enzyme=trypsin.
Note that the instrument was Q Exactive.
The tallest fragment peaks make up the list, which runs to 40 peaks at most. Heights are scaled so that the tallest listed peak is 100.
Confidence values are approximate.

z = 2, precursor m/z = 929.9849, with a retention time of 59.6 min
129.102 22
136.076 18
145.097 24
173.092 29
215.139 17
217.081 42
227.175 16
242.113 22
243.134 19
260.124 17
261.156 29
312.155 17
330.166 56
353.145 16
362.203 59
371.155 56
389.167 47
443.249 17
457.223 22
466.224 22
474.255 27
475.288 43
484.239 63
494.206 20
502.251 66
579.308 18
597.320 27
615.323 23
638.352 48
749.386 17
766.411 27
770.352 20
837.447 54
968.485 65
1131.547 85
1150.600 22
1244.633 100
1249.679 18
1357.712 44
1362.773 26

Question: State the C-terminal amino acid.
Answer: The residue is lysine (K).

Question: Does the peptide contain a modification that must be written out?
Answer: No, there is none to report.

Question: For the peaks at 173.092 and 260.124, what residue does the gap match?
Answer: Delta = 87.032; match: serine (S) (residue mass 87.032).

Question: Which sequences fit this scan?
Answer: TASELILYMAQYLTNK
Reliability: 99%

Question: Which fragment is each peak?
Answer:
y1-H2O	129.102
imm(Y)	136.076
a2	145.097
b2	173.092
int. LT	215.139
int. SE	217.081
int. LI	227.175
b3-H2O	242.113
int. EL	243.134
b3	260.124
y2	261.156
int. SEL-H2O	312.155
int. SEL	330.166
y3	362.203
b4-H2O	371.155
b4	389.167
int. SELI	443.249
a5	474.255
y4	475.288
b5-H2O	484.239
int. YMAQ	494.206
b5	502.251
b6-H2O	597.320
y5	638.352
y6-NH3	749.386
y6	766.411
y7	837.447
y8	968.485
y9	1131.547
y10	1244.633
y11	1357.712

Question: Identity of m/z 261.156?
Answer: The annotation at m/z 261.156 is y2, which stands for the last 2 residues (NK), charge 1+.

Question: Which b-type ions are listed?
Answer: b2, b3, b4 and b5.

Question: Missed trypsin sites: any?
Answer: None.